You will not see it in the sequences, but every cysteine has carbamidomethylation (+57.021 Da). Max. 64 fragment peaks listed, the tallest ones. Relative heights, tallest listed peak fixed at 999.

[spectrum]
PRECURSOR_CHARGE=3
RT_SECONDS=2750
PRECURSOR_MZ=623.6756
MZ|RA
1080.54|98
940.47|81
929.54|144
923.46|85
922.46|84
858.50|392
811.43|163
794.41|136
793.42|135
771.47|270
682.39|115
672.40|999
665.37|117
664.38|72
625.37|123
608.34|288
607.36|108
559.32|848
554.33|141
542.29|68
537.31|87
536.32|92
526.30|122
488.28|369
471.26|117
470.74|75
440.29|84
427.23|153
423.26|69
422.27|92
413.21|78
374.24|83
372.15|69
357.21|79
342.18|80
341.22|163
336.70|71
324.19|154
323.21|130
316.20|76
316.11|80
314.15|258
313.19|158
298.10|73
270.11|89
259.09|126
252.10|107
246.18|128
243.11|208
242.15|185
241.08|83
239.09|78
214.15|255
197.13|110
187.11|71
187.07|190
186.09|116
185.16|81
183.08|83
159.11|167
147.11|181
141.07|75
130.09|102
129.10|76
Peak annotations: y1 at 147.11; y2 at 246.18; y3 at 374.24; y4 at 488.28; y5 at 559.32; y6 at 672.40; y6^2 at 336.70; y7 at 771.47; y8 at 858.50; y9 at 929.54; b2 at 242.15; b3 at 341.22; b4 at 440.29; b5 at 554.33; b6 at 625.37; b7 at 682.39; b8 at 811.43; b9 at 940.47; y1-H2O at 129.10; y1-NH3 at 130.09; y3-NH3 at 357.21; y4-NH3 at 471.26; y5-NH3 at 542.29; b3-H2O at 323.21; b3-NH3 at 324.19; b4-H2O at 422.27; b4-NH3 at 423.26; b5-H2O at 536.32; b5-NH3 at 537.31; b6-H2O at 607.36; b6-NH3 at 608.34; b7-H2O at 664.38; b7-NH3 at 665.37; b8-H2O at 793.42; b8-NH3 at 794.41; b9-H2O at 922.46; b11-H2O at 1080.54; a2 at 214.15; internal SV-CO at 159.11; internal NA at 186.09; internal GE at 187.07; internal SV at 187.11; internal EE-H2O at 241.08; internal NQ at 243.11; internal EE at 259.09; internal GEE-H2O at 298.10; internal VVN at 313.19; internal ANQ at 314.15; internal GEE at 316.11; internal NQV at 342.18; internal NAGE at 372.15; internal ANQV at 413.21; internal IANQ at 427.23; b9-H2O+i at 923.46
Leading candidate: QIVVNAGEEASVIANQVK
Chance of being right: 0.99
Calculated mass: 1868.0003 Da
Matched intensity: 91%

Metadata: Protease: trypsin. The instrument was Q Exactive, and the fragmentation method was HCD.